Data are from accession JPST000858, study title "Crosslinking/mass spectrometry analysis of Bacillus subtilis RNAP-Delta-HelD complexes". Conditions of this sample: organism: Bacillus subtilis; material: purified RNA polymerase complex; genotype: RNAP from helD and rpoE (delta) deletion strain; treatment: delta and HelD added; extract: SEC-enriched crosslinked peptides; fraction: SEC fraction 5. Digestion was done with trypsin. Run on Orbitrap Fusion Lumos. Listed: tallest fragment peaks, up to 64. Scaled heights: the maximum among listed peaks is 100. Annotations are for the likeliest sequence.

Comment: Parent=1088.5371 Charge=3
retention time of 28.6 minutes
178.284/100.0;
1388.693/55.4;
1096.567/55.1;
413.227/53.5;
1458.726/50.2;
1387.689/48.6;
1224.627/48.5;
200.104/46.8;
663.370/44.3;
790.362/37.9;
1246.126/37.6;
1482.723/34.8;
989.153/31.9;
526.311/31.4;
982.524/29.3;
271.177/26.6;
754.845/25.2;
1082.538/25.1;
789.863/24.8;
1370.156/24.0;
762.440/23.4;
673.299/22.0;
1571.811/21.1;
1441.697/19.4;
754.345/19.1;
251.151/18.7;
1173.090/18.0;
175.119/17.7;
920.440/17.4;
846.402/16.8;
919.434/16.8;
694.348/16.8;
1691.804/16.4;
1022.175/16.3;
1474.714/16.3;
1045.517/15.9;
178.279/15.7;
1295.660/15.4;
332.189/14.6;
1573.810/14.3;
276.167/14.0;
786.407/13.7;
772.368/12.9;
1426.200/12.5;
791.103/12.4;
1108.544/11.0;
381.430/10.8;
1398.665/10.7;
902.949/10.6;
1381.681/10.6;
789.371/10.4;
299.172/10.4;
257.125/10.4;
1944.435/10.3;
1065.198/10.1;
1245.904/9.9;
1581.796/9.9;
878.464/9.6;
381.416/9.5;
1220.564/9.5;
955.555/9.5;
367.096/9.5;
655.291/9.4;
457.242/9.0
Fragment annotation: y1 +R at 175.119; y2 +T at 276.167; y3 +H at 413.227; y4 +L at 526.311; y5 +H at 663.370; y5(2+) at 332.189; y6 +V at 762.440; y8 +GY at 982.524; y9 +N at 1096.567; y10 +Q at 1224.627; y11 +Y at 1387.689; y11(2+) at 694.348; y12 +A at 1458.726; y13 +L at 1571.811; y13(2+) at 786.407; y15(2+) +AL at 878.464; y19(2+) at 1108.544; y21(2+) +FK at 1246.126; y22(2+) +V at 1295.660; y26(2+) at 1482.723; b26(2+) at 1426.200; y12-NH3 at 1441.697; p-H2O(3+) at 1082.538; internal HL at 251.151; y11+i at 1388.693
Putative peptide: DAIGEGMVFKDTDEALLAYQNGYVHLHTR
Posterior probability: 0.90
Calculated monoisotopic mass: 3262.5717 Da
Mass error: +5.4 ppm
Backbone bonds with an ion: 17 of 28
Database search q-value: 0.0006
Precursor neutral mass: 3262.589 Da
Stretches of unproven order: D1-I3, G4-M7, F9-K10, D11-E14, A15-L16, G22-Y23